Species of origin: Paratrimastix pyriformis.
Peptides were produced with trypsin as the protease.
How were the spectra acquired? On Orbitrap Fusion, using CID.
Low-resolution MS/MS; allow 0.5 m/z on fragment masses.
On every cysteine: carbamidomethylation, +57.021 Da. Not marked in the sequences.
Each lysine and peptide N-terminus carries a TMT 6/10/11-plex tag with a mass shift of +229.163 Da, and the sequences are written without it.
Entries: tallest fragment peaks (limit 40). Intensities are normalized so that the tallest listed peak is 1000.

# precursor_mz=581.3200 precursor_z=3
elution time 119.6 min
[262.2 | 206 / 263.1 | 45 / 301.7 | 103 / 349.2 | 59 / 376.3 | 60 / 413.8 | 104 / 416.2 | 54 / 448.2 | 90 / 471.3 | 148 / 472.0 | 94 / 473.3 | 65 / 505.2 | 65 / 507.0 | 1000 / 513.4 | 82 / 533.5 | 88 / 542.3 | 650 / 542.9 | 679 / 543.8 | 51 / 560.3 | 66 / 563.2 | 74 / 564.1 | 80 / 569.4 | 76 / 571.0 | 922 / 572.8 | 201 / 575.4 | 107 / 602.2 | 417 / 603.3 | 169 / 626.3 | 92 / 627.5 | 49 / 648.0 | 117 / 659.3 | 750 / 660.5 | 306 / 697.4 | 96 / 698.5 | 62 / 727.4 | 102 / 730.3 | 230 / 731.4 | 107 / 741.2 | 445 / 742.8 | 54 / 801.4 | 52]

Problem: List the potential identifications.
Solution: IAVLAEDAAGPGWSR
ID confidence: almost certain

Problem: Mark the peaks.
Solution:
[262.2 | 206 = y2 / 263.1 | 45 = ? / 301.7 | 103 = y5^2 / 349.2 | 59 = ? / 376.3 | 60 = ? / 413.8 | 104 = b6^2 / 416.2 | 54 = ? / 448.2 | 90 = y3 / 471.3 | 148 = b7^2 / 472.0 | 94 = ? / 473.3 | 65 = ? / 505.2 | 65 = y4 / 507.0 | 1000 = b8^2 / 513.4 | 82 = b3 / 533.5 | 88 = b9-H2O^2 / 542.3 | 650 = b9^2 / 542.9 | 679 = ? / 543.8 | 51 = ? / 560.3 | 66 = ? / 563.2 | 74 = ? / 564.1 | 80 = ? / 569.4 | 76 = ? / 571.0 | 922 = b10^2 / 572.8 | 201 = ? / 575.4 | 107 = precursor-H2O^3 / 602.2 | 417 = y5 / 603.3 | 169 = y5 isotope / 626.3 | 92 = b4 / 627.5 | 49 = b4 isotope / 648.0 | 117 = b12^2 / 659.3 | 750 = y6 / 660.5 | 306 = y6 isotope / 697.4 | 96 = b5 / 698.5 | 62 = ? / 727.4 | 102 = ? / 730.3 | 230 = y7 / 731.4 | 107 = y7 isotope / 741.2 | 445 = b13^2 / 742.8 | 54 = ? / 801.4 | 52 = y8]

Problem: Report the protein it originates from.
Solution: Dedicator of cytokinesis protein 7 (PAPYR_8543, A0ABQ8UAH6), residues 708 to 722.

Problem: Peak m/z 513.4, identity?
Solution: The peak at m/z 513.4 comes from b3, that is, the first 3 residues (IAV), charge 1+.